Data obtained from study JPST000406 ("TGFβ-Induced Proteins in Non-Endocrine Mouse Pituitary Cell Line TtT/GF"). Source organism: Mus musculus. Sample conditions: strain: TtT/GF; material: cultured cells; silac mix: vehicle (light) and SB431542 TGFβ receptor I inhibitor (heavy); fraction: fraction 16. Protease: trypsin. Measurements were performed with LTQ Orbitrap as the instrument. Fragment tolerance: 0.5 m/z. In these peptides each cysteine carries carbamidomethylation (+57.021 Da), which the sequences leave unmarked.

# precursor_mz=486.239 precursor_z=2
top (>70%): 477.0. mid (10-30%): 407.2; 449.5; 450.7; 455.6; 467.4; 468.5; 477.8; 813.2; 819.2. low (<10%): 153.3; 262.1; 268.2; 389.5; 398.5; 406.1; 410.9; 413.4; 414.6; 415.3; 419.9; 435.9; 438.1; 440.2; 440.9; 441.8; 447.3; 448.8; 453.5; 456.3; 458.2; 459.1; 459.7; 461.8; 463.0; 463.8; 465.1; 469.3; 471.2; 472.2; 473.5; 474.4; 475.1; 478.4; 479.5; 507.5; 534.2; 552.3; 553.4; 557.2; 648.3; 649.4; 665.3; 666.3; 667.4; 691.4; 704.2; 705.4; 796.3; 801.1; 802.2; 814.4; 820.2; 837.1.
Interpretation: ASFNHFDK[Label:13C(6)], 0.99
Molecular formula: C38[13C]6H60N12O13; Calculated monoisotopic mass: 970.4604 Da; Protein match: Alpha-actinin-4 (Actn4, P57780); Position in protein: 773-780; Taxon: Mus musculus; Precursor neutral mass: 970.463 Da
Fragment assignments:
* 268.2 = y2+
* 415.3 = y3+
* 552.3 = y4+
* 666.3 = y5+
* 813.2 = y6+
* 407.2 = y6++
* 450.7 = y7++
* 557.2 = b5+
* 704.2 = b6+
* 819.2 = b7+
* 796.3 = y6-NH3+
* 801.1 = b7-H2O+
* 477.0 = prec-H2O++
* 553.4 = y4+ isotope
* 667.4 = y5+ isotope
* 820.2 = b7+ isotope